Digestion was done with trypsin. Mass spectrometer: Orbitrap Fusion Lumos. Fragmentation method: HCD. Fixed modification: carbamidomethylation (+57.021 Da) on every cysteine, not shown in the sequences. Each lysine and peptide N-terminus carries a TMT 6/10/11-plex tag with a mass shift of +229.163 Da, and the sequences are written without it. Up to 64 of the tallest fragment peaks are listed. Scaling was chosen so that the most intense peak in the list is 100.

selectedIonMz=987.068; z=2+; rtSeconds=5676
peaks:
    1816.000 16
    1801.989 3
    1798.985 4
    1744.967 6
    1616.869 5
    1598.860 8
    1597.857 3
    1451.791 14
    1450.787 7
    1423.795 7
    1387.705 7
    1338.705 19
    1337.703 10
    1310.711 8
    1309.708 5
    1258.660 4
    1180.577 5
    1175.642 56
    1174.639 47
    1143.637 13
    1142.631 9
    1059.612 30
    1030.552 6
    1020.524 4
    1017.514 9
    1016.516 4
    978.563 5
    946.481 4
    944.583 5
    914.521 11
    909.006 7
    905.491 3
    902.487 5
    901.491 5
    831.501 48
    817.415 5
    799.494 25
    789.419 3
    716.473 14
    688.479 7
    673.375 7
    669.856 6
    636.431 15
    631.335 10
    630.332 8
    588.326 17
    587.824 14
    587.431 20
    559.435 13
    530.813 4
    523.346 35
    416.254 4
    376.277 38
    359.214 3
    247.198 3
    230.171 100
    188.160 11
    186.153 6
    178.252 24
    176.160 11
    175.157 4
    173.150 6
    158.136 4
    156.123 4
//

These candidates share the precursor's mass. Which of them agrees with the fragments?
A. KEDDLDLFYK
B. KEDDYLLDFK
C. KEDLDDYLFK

KEDLDDYLFK, listed as C. Number of matched b and y ions: 11 for A, 8 for B and 16 for C.

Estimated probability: 99%
Ion assignments: intact tag 230.171, y1 376.277, y2 523.346, a1 559.435, b1 587.431, b6++ 587.824, b6++ M+1 588.326, y3 636.431, a2 688.479, b2 716.473, y4 799.494, b3 831.501, y5 914.521, b4 944.583, b5 1059.612, y7 1142.631, y7 M+1 1143.637, b6 1174.639, b6 M+1 1175.642, a7 1309.708, a7 M+1 1310.711, b7 1337.703, b8 1450.787, b9 1597.857